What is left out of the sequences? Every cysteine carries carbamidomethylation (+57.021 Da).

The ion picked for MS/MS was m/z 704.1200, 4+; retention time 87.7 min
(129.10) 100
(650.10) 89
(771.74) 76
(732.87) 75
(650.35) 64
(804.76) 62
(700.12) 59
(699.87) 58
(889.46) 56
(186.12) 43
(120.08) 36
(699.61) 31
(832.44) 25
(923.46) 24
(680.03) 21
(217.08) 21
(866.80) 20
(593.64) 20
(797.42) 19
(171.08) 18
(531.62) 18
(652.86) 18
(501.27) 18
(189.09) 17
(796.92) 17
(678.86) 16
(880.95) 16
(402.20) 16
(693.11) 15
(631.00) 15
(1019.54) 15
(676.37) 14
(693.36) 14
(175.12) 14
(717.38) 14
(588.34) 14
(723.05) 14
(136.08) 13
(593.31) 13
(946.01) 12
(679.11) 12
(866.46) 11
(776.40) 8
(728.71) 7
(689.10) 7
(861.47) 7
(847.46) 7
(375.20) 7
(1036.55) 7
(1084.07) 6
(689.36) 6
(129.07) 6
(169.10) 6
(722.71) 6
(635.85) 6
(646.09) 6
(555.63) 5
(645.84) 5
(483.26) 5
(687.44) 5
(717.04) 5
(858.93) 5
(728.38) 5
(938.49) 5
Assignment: TDGKVFQFLNAKCESAFLSKRNPR 99%
Elemental formula: C124H197N37O36S
Calculated monoisotopic mass: 2812.4443 Da
Share of listed intensity explained: 80%
Backbone bonds with an ion: 15 of 23
From protein: Large ribosomal subunit protein eL24 (RPL24, P83731)
Observed mass: 2812.451 Da
Residues whose order the peaks leave open: S15-P23
Peak assignments: imm(F) = 120.08 | y1 = 175.12 | int(GK) = 186.12 | a2 = 189.09 | b2 = 217.08 | int(VFQ) = 375.20 | b4 = 402.20 | b5-H2O = 483.26 | b5 = 501.27 | y13^3 = 531.62 | y10^2 = 588.34 | y15^3 = 593.31 | y15^3 iso1 = 593.64 | y16^3 = 631.00 | y21^4 = 635.85 | y22^4 = 650.10 | y22^4 iso1 = 650.35 | y11^2 = 652.86 | y23^4 = 678.86 | y23^4 iso1 = 679.11 | y17^3 = 680.03 | prec-H2O^4 = 699.61 | prec-NH3^4 = 699.87 | prec-NH3^4 iso1 = 700.12 | y18^3 = 722.71 | y18^3 iso1 = 723.05 | y12^2 = 732.87 | y19^3 = 771.74 | b7 = 776.40 | y13^2 = 796.92 | y13^2 iso1 = 797.42 | y20^3 = 804.76 | y14^2 = 832.44 | y21^3 = 847.46 | y22^3 = 866.46 | y22^3 iso1 = 866.80 | y15-NH3^2 = 880.95 | y15^2 = 889.46 | b8 = 923.46 | prec^3 = 938.49 | y16^2 = 946.01 | y17^2 = 1019.54 | b9 = 1036.55

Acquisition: Source species: Homo sapiens. Conditions of this sample: strain: K562; material: cytoplasmic fraction; extract: total protein; method: nanoLC-MS/MS Q Exactive Plus, data-dependent; fraction: unfractionated. Digestion: trypsin. The spectra were recorded with HCD fragmentation.